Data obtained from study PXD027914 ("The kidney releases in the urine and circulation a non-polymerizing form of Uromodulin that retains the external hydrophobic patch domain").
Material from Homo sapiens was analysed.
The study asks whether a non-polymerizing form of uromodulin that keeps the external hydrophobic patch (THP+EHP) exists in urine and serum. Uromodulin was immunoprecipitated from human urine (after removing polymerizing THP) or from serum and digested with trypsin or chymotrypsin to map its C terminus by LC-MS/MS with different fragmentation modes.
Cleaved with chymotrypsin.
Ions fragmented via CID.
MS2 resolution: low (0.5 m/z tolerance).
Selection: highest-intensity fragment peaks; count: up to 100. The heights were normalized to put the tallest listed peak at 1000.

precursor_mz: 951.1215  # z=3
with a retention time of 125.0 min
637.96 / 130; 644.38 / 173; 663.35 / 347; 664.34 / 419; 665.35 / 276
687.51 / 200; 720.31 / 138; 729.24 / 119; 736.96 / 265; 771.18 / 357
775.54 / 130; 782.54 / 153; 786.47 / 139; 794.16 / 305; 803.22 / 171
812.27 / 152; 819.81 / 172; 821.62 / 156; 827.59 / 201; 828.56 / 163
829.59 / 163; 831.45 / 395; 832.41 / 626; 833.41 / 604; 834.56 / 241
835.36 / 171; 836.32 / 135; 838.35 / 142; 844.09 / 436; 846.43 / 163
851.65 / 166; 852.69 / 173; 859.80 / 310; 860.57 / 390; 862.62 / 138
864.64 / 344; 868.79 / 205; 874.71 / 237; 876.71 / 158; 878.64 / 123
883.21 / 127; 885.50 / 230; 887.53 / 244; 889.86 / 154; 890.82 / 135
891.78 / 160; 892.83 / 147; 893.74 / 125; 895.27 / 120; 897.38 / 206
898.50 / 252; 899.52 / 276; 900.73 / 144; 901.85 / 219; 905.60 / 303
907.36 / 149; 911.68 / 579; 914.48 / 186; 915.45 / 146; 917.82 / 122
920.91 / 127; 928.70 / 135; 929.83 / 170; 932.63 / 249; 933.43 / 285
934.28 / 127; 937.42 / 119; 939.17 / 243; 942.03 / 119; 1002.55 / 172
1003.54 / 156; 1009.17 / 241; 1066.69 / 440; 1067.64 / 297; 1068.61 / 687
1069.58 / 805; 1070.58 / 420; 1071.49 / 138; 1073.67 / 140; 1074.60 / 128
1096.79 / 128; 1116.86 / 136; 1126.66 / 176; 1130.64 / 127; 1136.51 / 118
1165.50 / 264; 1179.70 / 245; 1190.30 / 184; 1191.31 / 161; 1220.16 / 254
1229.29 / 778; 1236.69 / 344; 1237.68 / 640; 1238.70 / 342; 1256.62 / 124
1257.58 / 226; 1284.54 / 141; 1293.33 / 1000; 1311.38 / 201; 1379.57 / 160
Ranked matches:
  MISRTPEVTC[+57.0215]VVVDVSQDDPEVQFT [secure]
Modified residues: carbamidomethylation on C10
Elemental formula: C121H195N31O44S2
Theoretical neutral mass: 2850.3416 Da
Share of listed intensity explained: 19%
Cleavages seen: 10 of 24
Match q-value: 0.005
Peak identities: 720.31 [y6], 1165.50 [y10], 1379.57 [y12], 914.48 [b8], 687.51 [b12 2+], 736.96 [b13 2+], 844.09 [b15 2+], 887.53 [b16 2+], 1009.17 [b18 2+], 1066.69 [b19 2+], 1179.70 [b21 2+], 1229.29 [b22 2+], 1293.33 [b23 2+], 1256.62 [b11-H2O]